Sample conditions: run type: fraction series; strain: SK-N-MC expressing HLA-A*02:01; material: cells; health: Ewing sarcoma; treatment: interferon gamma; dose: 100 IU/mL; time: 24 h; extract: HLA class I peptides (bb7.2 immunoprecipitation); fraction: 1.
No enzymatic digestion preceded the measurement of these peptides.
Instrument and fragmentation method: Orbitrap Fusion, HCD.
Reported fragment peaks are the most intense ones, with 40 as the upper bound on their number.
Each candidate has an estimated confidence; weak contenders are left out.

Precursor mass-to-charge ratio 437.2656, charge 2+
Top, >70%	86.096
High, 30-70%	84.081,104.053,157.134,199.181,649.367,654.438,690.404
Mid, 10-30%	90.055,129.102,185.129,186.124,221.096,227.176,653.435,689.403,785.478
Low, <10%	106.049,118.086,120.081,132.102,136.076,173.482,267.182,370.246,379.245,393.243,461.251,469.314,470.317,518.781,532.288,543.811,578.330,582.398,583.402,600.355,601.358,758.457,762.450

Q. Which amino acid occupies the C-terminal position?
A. Alanine (A).

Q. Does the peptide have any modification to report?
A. Modifications to report: none.

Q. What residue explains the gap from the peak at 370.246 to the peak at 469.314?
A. The spacing comes out at 99.068. That corresponds to valine (V), residue mass 99.068.

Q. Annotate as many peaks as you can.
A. 84.081 [imm. K-NH3], 86.096 [imm. L/I], 90.055 [y(1)], 104.053 [imm. M], 157.134 [a(2)], 185.129 [b(2)], 186.124 [int. GK], 221.096 [y(2)], 370.246 [b(4)], 469.314 [b(5)], 582.398 [b(6)], 653.435 [b(7)], 689.403 [y(7)]

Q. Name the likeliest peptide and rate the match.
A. ALGKVLAMA
Conf.: confident, 99%

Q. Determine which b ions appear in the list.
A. b2, b4, b5, b6 and b7.

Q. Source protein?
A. Multiple epidermal growth factor-like domains protein 8 (MEGF8, Q7Z7M0), residues 2 to 10.

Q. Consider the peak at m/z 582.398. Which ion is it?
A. Ion b(6) is the peak at m/z 582.398: the first 6 residues (ALGKVL), charge 1+.